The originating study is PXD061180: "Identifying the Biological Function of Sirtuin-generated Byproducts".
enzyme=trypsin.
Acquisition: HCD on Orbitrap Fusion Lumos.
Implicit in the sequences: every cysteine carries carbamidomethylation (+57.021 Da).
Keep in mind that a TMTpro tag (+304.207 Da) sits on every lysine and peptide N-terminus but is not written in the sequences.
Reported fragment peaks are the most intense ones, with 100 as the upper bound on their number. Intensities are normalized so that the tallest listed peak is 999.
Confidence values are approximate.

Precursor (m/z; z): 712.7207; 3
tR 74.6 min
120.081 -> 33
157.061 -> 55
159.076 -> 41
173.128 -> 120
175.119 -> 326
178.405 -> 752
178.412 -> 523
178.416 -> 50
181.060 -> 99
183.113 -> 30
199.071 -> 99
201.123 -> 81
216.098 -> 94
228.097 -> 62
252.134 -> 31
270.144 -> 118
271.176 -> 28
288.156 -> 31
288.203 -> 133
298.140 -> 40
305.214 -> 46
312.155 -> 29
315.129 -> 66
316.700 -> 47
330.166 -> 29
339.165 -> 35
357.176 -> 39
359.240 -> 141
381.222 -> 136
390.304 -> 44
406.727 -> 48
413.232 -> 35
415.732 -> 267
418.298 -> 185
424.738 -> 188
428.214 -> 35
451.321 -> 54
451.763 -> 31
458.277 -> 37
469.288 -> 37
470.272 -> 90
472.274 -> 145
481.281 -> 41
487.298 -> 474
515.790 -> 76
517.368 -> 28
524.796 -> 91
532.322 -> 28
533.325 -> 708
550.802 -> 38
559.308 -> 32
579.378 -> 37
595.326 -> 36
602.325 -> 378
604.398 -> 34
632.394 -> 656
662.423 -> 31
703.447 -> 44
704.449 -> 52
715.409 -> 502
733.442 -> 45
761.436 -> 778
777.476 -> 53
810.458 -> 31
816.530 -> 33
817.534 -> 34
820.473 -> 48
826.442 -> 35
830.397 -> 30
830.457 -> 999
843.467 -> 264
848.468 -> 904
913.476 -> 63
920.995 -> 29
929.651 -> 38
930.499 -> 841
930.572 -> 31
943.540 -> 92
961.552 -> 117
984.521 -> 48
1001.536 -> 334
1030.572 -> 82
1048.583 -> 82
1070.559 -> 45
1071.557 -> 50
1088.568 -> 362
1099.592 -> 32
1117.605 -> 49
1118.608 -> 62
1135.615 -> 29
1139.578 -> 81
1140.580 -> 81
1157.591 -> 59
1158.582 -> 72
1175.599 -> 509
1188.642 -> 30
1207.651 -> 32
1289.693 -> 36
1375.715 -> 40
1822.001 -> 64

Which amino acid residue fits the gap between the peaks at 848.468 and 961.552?
Taking the difference yields 113.084, in agreement with leucine or isoleucine (L/I), residue mass 113.084.

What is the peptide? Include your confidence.
IDVESLSSASQLDQALR - 99%

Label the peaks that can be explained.
mz,ion
159.08,int. SA
173.13,int. SL-CO
175.12,y1+
183.11,int. SL-H2O
201.12,int. SL
216.10,int. SQ
270.14,int. SLS-H2O
271.18,y2-NH3+
288.16,int. SLS
288.20,y2+
305.21,cleaved tag
312.16,int. ESL-H2O
315.13,int. DQA
330.17,int. ESL
357.18,int. QLD
359.24,y3+
390.30,a1+
413.23,y7-H2O++
418.30,b1+
428.21,int. LDQA
469.29,y4-H2O+
470.27,y4-NH3+
487.30,y4+
533.33,b2+
602.33,y5+
604.40,a3+
632.39,b3+
715.41,y6+
733.44,a4+
761.44,b4+
820.47,a5+
826.44,y7-NH3+
830.46,b5-H2O+
843.47,y7+
848.47,b5+
913.48,y8-NH3+
930.50,y8+
943.54,b6-H2O+
961.55,b6+
1001.54,y9+
1030.57,b7-H2O+
1048.58,b7+
1070.56,y10-H2O+
1071.56,y10-H2O+ M+1
1088.57,y10+
1117.61,b8-H2O+
1118.61,b8-H2O+ M+1
1135.62,b8+
1157.59,y11-H2O+
1158.58,y11-NH3+
1175.60,y11+
1188.64,b9-H2O+
1375.72,y13+

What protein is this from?
Epithelial splicing regulatory protein 1 (ESRP1, Q6NXG1), residues 70 to 86.

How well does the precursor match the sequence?
theoretical_mz=712.7204; error=+0.4 ppm.

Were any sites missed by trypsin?
There are none.

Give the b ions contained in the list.
b1, b2, b3, b4, b5, b6, b7 and b8.